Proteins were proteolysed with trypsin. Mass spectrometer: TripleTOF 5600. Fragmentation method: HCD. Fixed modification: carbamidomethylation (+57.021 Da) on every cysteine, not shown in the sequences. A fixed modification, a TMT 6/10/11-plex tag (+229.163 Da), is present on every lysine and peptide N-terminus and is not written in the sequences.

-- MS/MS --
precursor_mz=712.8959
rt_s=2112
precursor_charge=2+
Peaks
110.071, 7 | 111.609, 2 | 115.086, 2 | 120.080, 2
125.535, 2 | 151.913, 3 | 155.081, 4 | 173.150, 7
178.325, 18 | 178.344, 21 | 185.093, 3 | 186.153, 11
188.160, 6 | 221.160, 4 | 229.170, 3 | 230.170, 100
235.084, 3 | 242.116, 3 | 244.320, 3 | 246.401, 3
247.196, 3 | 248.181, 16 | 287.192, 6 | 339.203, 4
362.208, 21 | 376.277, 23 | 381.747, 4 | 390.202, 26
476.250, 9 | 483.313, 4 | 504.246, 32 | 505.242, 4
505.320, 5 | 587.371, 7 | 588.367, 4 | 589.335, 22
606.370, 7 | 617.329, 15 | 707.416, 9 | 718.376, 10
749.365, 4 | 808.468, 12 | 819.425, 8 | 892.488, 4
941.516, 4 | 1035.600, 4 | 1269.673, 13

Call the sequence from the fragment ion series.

The neutral mass of the precursor (m/z 712.8959, 2+) is 1423.777 Da.

y-ion series, C-terminus onward, starting at 19.018 (water plus a proton):
y1 376.277: +357.259 = K(+229.16)
y2 505.320: +129.043 = E
y3 606.370: +101.050 = T
y4 707.416: +101.046 = T
y5 808.468: +101.052 = T
y7 1035.600: +227.132 = a gap that could be A + R, or L/I + N, or Q + V
Spacing between the final y ion and MH+: 389.18 = C(+57.02) with the terminal +229.16

b series, N-terminal end first, starting from the mass of a proton (1.007):
b1 390.202: +389.195 = C(+57.02) with the terminal +229.16
b2 504.246: +114.044 = N
b3 617.329: +113.083 = L/I
b4 718.376: +101.047 = T
b5 819.425: +101.049 = T
Last b ion to MH+ minus water: 587.35 = a gap that this step does not resolve

Record: peptide CNITTTEK, matched; mass 1423.775 Da, calculated. The steps do not tell L from I, so the letters chosen there are not shown by the ladders.

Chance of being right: 0.99
Peak identities: 230.170 (cleaved tag), 504.246 (b2), 390.202 (b1), 376.277 (y1), 589.335 (a3), 362.208 (a1), 617.329 (b3), 808.468 (y5), 718.376 (b4), 707.416 (y4), 476.250 (a2), 819.425 (b5), 606.370 (y3), 505.320 (y2), 1035.600 (y7)